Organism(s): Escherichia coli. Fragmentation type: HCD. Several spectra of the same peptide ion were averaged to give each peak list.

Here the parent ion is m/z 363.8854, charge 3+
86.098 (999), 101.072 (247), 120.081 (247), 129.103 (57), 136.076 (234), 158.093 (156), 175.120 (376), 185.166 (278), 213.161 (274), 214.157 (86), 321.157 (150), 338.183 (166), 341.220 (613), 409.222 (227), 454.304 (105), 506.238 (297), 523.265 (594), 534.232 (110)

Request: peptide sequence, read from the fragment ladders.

Precursor m/z 363.8854, charge 3+, neutral mass 1088.634 Da.

y series from the C-terminal end, starting value H2O + H+ (19.018):
y1 175.120: +156.102 = R
y2 338.183: +163.063 = Y
y3 409.222: +71.039 = A
y4 523.265: +114.043 = N
Last y -> MH+ (whole peptide): 566.38 = an unresolved gap

b ladder, starting at 1.007 for a proton, read from the N-terminus:
b2 213.161: +212.154 = perhaps L/I + V (order unknown)
b3 341.220: +128.059 = Q
b4 454.304: +113.084 = L/I

b 454.304 plus y 523.265 differs from the neutral mass plus two protons by 113.08 = L/I

Reading, N- to C-terminus: (212.154 Da)QLLNAYR (unresolved stretches are given as masses). Each L may be isoleucine.

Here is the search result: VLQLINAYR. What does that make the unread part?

- VL: calculated 212.152, observed 212.154
Peptide mass: 1088.634 Da (calculated).

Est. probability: 99%
Ions assigned: 175.120 is y1 | 338.183 is y2 | 409.222 is y3 | 523.265 is y4 | 213.161 is b2 | 341.220 is b3 | 454.304 is b4 | 158.093 is y1-NH3 | 321.157 is y2-NH3 | 506.238 is y4-NH3 | 185.166 is a2 | 86.098 is imm(L/I) | 101.072 is imm(Q) | 136.076 is imm(Y)